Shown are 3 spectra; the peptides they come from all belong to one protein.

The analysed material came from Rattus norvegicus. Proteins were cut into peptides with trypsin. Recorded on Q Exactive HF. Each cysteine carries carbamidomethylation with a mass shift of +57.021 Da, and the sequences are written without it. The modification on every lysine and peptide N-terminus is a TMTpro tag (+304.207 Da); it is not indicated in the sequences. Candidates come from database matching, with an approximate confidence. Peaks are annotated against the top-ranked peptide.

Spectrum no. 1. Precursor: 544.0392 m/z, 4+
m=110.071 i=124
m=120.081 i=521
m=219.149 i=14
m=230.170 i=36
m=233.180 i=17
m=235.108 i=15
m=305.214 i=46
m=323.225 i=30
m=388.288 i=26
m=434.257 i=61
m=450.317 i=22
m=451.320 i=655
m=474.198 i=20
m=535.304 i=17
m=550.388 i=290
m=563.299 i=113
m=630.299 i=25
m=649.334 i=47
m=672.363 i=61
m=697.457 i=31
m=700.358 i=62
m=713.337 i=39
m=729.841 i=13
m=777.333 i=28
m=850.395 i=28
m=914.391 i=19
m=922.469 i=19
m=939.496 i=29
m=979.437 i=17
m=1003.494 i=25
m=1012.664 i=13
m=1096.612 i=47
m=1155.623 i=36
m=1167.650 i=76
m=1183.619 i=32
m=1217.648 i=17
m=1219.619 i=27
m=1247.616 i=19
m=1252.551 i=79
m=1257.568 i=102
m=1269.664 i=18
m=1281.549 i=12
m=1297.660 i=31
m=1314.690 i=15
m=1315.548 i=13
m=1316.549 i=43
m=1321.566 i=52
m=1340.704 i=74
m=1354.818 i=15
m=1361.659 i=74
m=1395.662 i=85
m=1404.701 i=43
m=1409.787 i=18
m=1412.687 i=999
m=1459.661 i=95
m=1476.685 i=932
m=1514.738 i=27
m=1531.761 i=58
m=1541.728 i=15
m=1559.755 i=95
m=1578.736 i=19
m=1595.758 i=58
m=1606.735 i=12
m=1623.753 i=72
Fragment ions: 110.07 is imm. H, 120.08 is imm. F, 305.21 is tag ion, 434.26 is b1+, 451.32 is y1+, 474.20 is int. PFND, 535.30 is a2+, 550.39 is y2+, 563.30 is b2+, 672.36 is a3+, 697.46 is y3+, 700.36 is b3+, 729.84 is b9-H2O++, 939.50 is b5-CH4SO+, 1003.49 is b5+, 1183.62 is b7-CH4SO+, 1219.62 is a7+, 1247.62 is b7+, 1297.66 is b8-CH4SO+, 1361.66 is b8+, 1409.79 is y9-CH4SO+, 1412.69 is b9-CH4SO+, 1459.66 is b9-NH3+, 1476.69 is b9+, 1559.76 is b10-CH4SO+, 1595.76 is a10+, 1606.74 is b10-NH3+, 1623.75 is b10+
Top hit: EEHM(+15.99)RPFNDFVK (confident)

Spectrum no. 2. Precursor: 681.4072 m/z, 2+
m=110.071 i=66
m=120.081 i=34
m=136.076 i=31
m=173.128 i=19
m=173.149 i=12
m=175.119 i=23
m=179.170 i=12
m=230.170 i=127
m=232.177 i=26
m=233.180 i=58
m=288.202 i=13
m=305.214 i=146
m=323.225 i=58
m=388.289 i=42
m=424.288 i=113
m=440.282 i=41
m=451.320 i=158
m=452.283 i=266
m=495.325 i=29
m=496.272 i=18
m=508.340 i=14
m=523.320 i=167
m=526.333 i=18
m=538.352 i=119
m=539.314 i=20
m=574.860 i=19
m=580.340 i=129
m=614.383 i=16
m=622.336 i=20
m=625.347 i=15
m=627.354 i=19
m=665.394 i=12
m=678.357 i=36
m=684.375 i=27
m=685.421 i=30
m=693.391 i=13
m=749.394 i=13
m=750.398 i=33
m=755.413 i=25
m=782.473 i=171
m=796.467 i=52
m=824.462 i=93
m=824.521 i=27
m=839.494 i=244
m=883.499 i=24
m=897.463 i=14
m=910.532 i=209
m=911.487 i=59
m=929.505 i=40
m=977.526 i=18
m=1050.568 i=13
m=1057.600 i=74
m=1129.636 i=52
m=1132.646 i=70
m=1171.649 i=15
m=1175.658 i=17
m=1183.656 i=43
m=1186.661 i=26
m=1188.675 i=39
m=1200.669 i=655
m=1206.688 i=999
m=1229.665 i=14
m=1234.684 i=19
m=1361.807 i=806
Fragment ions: 120.08 is imm. F, 305.21 is tag ion, 424.29 is a1+, 451.32 is y1+, 452.28 is b1+, 495.33 is a2+, 523.32 is b2+, 538.35 is y2+, 580.34 is b3+, 685.42 is y3+, 782.47 is y4+, 796.47 is a5+, 824.46 is b5+, 839.49 is y5+, 883.50 is a6+, 910.53 is y6+, 911.49 is b6+, 1361.81 is precursor+
Top hit: FAGPFSK (confident)

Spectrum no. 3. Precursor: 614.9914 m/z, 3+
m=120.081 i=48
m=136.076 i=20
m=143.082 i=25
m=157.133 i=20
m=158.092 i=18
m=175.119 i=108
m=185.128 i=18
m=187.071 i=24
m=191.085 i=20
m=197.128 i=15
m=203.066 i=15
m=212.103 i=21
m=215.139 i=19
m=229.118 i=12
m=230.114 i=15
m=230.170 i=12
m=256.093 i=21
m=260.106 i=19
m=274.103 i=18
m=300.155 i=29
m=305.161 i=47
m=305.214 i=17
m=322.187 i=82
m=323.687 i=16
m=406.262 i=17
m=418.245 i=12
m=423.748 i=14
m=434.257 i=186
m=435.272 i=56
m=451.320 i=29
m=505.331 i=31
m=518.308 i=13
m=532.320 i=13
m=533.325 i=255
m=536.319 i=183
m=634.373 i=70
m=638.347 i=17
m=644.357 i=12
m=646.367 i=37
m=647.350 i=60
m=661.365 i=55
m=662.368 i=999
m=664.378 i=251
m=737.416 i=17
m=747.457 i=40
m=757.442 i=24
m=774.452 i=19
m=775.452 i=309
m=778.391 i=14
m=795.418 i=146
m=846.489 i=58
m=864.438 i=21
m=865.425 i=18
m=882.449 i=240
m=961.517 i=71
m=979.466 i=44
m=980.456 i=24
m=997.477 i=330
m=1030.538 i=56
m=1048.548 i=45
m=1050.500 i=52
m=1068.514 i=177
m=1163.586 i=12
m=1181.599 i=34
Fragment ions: 120.08 is imm. F, 157.13 is int. LA-CO, 158.09 is y1-NH3+, 175.12 is y1+, 185.13 is int. LA, 187.07 is int. AD, 197.13 is int. TL-H2O, 203.07 is int. DS, 212.10 is int. QT-H2O, 215.14 is int. TL, 229.12 is int. VE, 230.11 is int. QT, 256.09 is int. ADS-H2O, 260.11 is int. MQ, 274.10 is int. ADS, 300.16 is int. LAD, 305.16 is y2-NH3+, 305.21 is tag ion, 322.19 is y2+, 323.69 is y5-H2O++, 406.26 is a1+, 418.25 is y3-NH3+, 434.26 is b1+, 435.27 is y3+, 505.33 is a2+, 518.31 is y4-H2O+, 533.33 is b2+, 536.32 is y4+, 634.37 is a3+, 644.36 is b3-H2O+, 646.37 is y5-H2O+, 647.35 is y5-NH3+, 662.37 is b3+, 664.38 is y5+, 747.46 is a4+, 757.44 is b4-H2O+, 775.45 is b4+, 778.39 is y6-NH3+, 795.42 is y6+, 846.49 is b5+, 864.44 is y7-H2O+, 865.43 is y7-NH3+, 882.45 is y7+, 961.52 is b6+, 979.47 is y8-H2O+, 980.46 is y8-NH3+, 997.48 is y8+, 1030.54 is b7-H2O+, 1048.55 is b7+, 1050.50 is y9-H2O+, 1068.51 is y9+, 1163.59 is y10-H2O+, 1181.60 is y10+
Top hit: EVELADSMQTLFR (confident)

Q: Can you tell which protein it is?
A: Neurofibromin (Nf1, P97526).